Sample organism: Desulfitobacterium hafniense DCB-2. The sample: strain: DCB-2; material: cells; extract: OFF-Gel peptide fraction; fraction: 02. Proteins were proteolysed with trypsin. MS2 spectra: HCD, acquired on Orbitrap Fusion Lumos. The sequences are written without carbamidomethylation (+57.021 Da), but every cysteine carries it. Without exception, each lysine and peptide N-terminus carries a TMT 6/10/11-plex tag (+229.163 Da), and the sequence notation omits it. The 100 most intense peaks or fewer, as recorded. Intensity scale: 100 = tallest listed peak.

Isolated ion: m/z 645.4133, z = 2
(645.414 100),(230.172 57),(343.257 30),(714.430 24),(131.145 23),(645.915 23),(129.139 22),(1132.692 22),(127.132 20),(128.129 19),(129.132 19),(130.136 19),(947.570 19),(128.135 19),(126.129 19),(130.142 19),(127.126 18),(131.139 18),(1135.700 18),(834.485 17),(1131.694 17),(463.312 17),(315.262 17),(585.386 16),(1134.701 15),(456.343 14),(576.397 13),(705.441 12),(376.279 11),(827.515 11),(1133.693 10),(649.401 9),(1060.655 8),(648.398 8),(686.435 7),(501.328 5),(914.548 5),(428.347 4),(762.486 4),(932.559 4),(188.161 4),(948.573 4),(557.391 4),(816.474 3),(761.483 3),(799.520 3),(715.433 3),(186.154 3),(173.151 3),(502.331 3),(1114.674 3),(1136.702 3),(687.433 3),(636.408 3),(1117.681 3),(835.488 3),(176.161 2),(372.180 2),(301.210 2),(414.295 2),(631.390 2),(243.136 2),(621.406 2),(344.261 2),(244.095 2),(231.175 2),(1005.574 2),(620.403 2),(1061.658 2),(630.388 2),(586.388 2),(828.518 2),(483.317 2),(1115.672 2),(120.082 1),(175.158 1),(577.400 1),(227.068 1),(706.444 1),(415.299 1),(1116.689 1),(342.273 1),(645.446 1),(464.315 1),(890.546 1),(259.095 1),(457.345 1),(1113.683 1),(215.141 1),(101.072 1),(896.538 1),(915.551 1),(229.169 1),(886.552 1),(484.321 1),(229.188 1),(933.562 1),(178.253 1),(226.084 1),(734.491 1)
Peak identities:
precursor++	645.414
cleaved tag	230.172
b1+	343.257
b4+	714.430
tag reporter	131.145
precursor++ isotope	645.915
tag reporter	129.139
tag reporter	127.132
tag reporter	128.129
tag reporter	129.132
tag reporter	130.136
y6+	947.570
tag reporter	128.135
tag reporter	126.129
tag reporter	130.142
tag reporter	127.126
tag reporter	131.139
y5+	834.485
y2+	463.312
a1+	315.262
b3+	585.386
b2+	456.343
y3+	576.397
y4+	705.441
y1+	376.279
b5+	827.515
a4+	686.435
b6+	914.548
a2+	428.347
y6+ isotope	948.573
a3+	557.391
y5-H2O+	816.474
a5+	799.520
b4+ isotope	715.433
y4-H2O+	687.433
precursor-H2O++	636.408
y5+ isotope	835.488
int. IEE	372.180
int. IE	243.136
b1+ isotope	344.261
cleaved tag isotope	231.175
b3+ isotope	586.388
b5+ isotope	828.518
y3+ isotope	577.400
y4+ isotope	706.444
y2+ isotope	464.315
int. EE	259.095
b2+ isotope	457.345
int. IE-CO	215.141
b6-H2O+	896.538
b6+ isotope	915.551
a6+	886.552
Putative peptide: LIEELSK
ID confidence: fairly confident, 95%
Elemental formula: C53[13C]8H106N10[15N]2O17 | Share of listed intensity explained: 78% | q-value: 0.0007 | Protein: CoA-substrate-specific enzyme activase (Dhaf_2933, B8FYN3) | Residues: 805-811 | Observed mass: 1288.812 Da | Residues whose order the peaks leave open: none